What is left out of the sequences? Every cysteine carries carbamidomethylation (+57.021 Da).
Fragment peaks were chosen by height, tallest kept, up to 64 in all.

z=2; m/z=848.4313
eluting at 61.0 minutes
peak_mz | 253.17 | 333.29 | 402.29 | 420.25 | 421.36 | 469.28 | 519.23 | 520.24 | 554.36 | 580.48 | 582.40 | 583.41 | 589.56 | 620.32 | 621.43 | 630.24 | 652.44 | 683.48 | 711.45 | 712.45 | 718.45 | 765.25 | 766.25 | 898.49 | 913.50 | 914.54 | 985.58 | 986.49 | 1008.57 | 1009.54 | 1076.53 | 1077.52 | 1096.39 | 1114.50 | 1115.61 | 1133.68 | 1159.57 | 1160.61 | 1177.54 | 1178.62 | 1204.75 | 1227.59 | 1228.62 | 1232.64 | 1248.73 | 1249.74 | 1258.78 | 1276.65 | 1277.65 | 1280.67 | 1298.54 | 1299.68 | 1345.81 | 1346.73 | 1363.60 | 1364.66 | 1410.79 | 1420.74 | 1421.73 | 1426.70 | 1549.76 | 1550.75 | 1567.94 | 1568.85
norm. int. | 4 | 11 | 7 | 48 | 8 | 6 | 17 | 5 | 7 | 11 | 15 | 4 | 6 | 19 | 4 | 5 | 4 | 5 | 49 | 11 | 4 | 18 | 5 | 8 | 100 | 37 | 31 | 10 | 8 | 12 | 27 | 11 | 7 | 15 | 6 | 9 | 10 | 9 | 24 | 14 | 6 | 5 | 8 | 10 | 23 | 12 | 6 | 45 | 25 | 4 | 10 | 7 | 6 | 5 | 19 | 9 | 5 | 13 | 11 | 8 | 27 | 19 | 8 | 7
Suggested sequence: LRQALESDYTVSGEK [0.99]
Modifications: none
Formula: C72H118N20O27
Calculated mass: 1694.8475 Da
Error: +0.3 ppm
Share of listed intensity explained: 81%
Bond coverage: 13 of 14
Protein: Hydrolase (B9G79_13710, A0A1Z3NAR1)
Position in protein: 194-208
Protein's organism: Bdellovibrio bacteriovorus
Marked peaks: y3 333.29; y4 420.25; y5 519.23; y6 620.32; y8 898.49; y9 985.58; y10 1114.50; y11 1227.59; y12 1298.54; y13 1426.70; b4 469.28; b5 582.40; b6 711.45; b8 913.50; b9 1076.53; b10 1177.54; b11 1276.65; b12 1363.60; b13 1420.74; b14 1549.76; y4-H2O 402.29; y10-H2O 1096.39; y12-H2O 1280.67; b2-NH3 253.17; b10-H2O 1159.57; b11-H2O 1258.78; b12-H2O 1345.81; a5 554.36; a6 683.48; y4 isotope 421.36; y5 isotope 520.24; b5 isotope 583.41; y6 isotope 621.43; b6 isotope 712.45; b8 isotope 914.54; y9 isotope 986.49; b9 isotope 1077.52; y10 isotope 1115.61; b10 isotope 1178.62; b11 isotope 1277.65; y12 isotope 1299.68; b12 isotope 1364.66; b13 isotope 1421.73; b14 isotope 1550.75

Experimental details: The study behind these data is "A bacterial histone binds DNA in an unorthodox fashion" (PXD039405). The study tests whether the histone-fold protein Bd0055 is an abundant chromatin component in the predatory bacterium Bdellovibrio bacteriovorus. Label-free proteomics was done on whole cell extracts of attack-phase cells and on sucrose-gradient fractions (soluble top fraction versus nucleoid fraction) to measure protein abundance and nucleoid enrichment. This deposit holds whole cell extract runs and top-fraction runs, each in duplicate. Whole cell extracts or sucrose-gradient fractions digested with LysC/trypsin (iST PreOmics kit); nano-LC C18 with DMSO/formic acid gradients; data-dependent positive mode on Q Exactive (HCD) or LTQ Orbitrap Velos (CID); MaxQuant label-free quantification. Enzyme: trypsin. The method of fragmentation was CID. Fragments were measured at unit resolution, so match them within 0.5 m/z.